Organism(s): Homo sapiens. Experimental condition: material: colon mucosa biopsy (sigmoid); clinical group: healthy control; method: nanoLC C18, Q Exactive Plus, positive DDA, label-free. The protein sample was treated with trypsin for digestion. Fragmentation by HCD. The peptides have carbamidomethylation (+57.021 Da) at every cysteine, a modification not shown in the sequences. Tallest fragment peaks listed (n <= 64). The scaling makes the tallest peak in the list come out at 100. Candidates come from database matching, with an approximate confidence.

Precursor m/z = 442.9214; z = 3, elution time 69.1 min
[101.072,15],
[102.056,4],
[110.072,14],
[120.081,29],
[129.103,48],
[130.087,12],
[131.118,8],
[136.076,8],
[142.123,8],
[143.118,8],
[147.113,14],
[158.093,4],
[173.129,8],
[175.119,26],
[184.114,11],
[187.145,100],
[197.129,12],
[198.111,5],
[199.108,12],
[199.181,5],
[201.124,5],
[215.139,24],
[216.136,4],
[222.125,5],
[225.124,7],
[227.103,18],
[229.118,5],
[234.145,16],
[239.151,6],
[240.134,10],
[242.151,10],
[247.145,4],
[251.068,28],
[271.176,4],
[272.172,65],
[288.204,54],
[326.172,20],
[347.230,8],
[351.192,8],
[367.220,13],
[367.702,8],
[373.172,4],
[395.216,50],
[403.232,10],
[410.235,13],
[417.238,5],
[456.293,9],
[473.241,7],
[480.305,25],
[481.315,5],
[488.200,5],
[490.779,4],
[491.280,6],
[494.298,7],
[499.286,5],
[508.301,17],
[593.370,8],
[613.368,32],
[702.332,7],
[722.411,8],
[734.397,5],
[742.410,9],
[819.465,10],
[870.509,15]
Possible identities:
  TIIQ[Deamidated]KEPIDLR	50%
  TIIQKEPIDLR picked at isotope +1	40%
From protein: Neural cell adhesion molecule L1 (L1CAM, P32004) | Protein's organism: Homo sapiens
What each peak is under the best match: y1 = 175.12 | y2 = 288.20 | y3 = 403.23 | y5 = 613.37 | y6 = 742.41 | y7 = 870.51 | b2 = 215.14 | y1-NH3 = 158.09 | y2-NH3 = 271.18 | y4-NH3 = 499.29 | b2-H2O = 197.13 | a2 = 187.15 | int(PID) = 326.17 | imm(E) = 102.06
Likely also present: RTHLPEVFLSK/3 at m/z 442.92, with y1 = 147.11 | y2 = 234.15 | y3 = 347.23 | b3 = 395.22 | y4 = 494.30 | b4 = 508.30 | y5 = 593.37 | y6 = 722.41 | b6 = 734.40 | y7 = 819.47